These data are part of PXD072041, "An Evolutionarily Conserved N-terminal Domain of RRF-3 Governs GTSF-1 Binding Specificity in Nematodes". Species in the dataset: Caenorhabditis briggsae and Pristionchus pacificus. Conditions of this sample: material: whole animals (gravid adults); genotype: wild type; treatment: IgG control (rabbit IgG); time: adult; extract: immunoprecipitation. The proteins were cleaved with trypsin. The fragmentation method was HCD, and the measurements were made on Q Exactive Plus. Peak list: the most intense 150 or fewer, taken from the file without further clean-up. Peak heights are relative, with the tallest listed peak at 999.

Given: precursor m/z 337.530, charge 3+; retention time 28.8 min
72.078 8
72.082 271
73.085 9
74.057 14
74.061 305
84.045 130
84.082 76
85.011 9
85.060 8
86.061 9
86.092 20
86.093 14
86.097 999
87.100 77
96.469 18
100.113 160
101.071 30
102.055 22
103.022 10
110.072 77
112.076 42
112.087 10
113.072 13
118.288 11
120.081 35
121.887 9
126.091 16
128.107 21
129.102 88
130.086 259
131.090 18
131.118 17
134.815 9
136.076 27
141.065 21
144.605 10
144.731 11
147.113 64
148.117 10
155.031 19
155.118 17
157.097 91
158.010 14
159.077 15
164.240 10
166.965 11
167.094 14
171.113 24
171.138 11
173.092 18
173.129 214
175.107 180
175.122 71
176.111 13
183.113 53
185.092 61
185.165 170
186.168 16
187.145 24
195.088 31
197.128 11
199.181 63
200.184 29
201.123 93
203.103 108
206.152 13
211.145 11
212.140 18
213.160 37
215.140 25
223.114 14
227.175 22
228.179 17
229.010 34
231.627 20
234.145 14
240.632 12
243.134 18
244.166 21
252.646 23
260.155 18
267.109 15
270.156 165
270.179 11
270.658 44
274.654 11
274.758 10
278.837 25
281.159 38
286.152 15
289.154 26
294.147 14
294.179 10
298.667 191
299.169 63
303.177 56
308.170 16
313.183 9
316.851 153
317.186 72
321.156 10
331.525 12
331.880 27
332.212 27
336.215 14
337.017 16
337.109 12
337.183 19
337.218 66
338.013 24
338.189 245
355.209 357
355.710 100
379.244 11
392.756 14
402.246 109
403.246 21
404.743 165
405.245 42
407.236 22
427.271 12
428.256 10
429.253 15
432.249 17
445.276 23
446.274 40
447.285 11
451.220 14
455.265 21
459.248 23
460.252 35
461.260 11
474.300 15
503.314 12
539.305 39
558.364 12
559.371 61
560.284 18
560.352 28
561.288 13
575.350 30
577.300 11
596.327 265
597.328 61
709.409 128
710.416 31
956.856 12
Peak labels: 72.08 (imm(V)), 73.09 (imm(V) 13C), 74.06 (a1), 84.05 (imm(Q-17)), 86.10 (imm(L/I)), 87.10 (imm(L/I) 13C), 101.07 (imm(Q)), 110.07 (imm(H)), 112.09 (imm(R-17)), 167.09 (internal-GH-28), 171.11 (internal-LG), 173.13 (internal-TV-28), 175.11 (a2), 176.11 (a2 13C), 183.11 (internal-TV-18), 185.09 (b2-18), 185.17 (internal-VL-28), 186.17 (internal-VL-28 13C), 195.09 (internal-GH), 201.12 (internal-TV), 203.10 (b2), 213.16 (internal-VL), 270.16 (y4^2), 270.18 (internal-VLG), 270.66 (y4^2 13C), 286.15 (y2-17), 298.67 (y5^2), 299.17 (y5^2 13C), 303.18 (y2), 308.17 (internal-LGH), 331.53 (parent-18^3), 355.21 (y6^2), 355.71 (y6^2 13C), 402.25 (y3), 403.25 (y3 13C), 404.74 (y7^2), 405.25 (y7^2 13C), 455.27 (y8^2), 539.31 (y4), 596.33 (y5), 597.33 (y5 13C), 709.41 (y6), 710.42 (y6 13C)
ID: TTVLGHVQR
How sure: very high
Mods: none
Molecular formula: C43H75N15O13
Matched intensity: 61%
Bonds covered: 7 of 8
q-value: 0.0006
Protein match: ATP-dependent 6-phosphofructokinase (WBGene00108378, A0A2A6D165)
Organism: Pristionchus pacificus
Order not shown by the fragments: Q8-R9